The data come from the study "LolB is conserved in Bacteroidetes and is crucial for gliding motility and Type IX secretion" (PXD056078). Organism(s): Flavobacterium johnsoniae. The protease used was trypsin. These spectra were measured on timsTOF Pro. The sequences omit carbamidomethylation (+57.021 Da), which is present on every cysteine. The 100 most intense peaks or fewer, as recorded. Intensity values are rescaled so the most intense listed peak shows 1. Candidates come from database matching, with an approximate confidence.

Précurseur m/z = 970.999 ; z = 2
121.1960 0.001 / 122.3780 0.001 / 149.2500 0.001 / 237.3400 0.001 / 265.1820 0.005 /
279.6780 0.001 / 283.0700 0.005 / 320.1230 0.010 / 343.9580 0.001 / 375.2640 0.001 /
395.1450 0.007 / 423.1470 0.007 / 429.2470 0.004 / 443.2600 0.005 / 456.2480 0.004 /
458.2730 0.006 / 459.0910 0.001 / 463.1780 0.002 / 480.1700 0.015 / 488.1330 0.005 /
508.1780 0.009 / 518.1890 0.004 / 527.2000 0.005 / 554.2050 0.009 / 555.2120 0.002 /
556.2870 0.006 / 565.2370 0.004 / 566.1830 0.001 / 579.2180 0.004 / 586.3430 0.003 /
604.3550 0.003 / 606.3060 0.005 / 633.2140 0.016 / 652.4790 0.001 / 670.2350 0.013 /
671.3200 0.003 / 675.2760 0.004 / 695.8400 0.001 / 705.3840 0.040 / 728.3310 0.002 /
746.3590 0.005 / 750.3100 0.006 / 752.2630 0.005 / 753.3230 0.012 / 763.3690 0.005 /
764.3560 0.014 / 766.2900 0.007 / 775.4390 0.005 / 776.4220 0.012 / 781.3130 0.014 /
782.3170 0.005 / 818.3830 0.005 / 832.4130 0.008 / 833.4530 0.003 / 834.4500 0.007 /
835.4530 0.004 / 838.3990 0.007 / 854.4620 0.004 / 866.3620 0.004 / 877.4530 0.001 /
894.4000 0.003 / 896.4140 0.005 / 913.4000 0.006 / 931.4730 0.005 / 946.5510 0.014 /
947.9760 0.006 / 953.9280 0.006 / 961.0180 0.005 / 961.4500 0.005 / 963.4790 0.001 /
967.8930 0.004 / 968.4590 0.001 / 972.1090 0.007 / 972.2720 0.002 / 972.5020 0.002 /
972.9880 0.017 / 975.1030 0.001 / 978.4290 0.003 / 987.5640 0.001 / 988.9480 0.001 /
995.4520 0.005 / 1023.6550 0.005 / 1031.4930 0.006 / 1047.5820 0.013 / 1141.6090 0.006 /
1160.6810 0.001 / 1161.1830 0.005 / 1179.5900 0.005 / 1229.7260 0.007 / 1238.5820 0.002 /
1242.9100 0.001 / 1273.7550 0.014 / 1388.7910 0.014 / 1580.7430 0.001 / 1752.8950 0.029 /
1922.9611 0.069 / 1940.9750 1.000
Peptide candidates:
#1 GMSNYDILTLQTETAKR (0.90)
Theoretical neutral mass: 1939.9673 Da
Matched intensity: 72%
Bonds covered: 9 of 16
Order taken from the database: G1-M2, S3-N4, T12-R17
Fragment ions:
m/z 458.2730: y4-NH3
m/z 705.3840: y6
m/z 753.3230: a7
m/z 776.4220: y13^2+
m/z 781.3130: b7
m/z 782.3170: b7 iso1
m/z 833.4530: y7
m/z 894.4000: b8
m/z 978.4290: b9-NH3
m/z 995.4520: b9
m/z 1047.5820: y9
m/z 1160.6810: y10
m/z 1273.7550: y11
m/z 1388.7910: y12
m/z 1752.8950: y15
m/z 1940.9750: p